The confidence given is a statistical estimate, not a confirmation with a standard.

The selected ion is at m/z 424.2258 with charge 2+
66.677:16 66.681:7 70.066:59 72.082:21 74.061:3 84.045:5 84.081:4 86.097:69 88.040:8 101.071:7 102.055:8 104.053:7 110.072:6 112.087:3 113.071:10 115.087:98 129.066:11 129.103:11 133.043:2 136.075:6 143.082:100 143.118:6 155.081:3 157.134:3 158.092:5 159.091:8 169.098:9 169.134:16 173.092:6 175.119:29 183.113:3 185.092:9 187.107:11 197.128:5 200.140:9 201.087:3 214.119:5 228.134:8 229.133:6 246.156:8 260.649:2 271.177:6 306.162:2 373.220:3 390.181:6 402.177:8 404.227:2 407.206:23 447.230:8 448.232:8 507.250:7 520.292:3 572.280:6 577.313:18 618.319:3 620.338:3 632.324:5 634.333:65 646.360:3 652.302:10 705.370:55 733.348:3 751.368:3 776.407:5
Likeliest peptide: AAAGGITMR
Confidence in the match: 99%
Modified residues: none
Chemical formula: C34H62N12O11S
Precursor error: -1.3 ppm
Explained intensity: 60%
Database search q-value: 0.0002
From protein: Small ribosomal subunit protein uS2 (rpsB, Q1D1H9)
Position in protein: 2-10
Organism: Myxococcus xanthus
Precursor neutral mass: 846.437 Da
Fragment ions: imm T at 74.061, imm L/I at 86.097, internal AG-CO at 101.071, imm M at 104.053, imm R-NH3 at 112.087, a2 at 115.087, internal AG at 129.066, b2 at 143.082, y1-NH3 at 158.092, y1 at 175.119, b3 at 214.119, internal GGI at 228.134, y4++ at 260.649, y2 at 306.162, y3-NH3 at 390.181, y3 at 407.206, y4 at 520.292, y5 at 577.313, y6 at 634.333, y7 at 705.370, y8 at 776.407

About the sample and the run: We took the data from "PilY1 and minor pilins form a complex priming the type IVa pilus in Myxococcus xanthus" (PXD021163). The sample was sourced from Myxococcus xanthus DK 1622. Conditions of this sample: strain: DK1622 derivative. Proteolytic enzyme: trypsin. Mass spectrometer used: Q Exactive.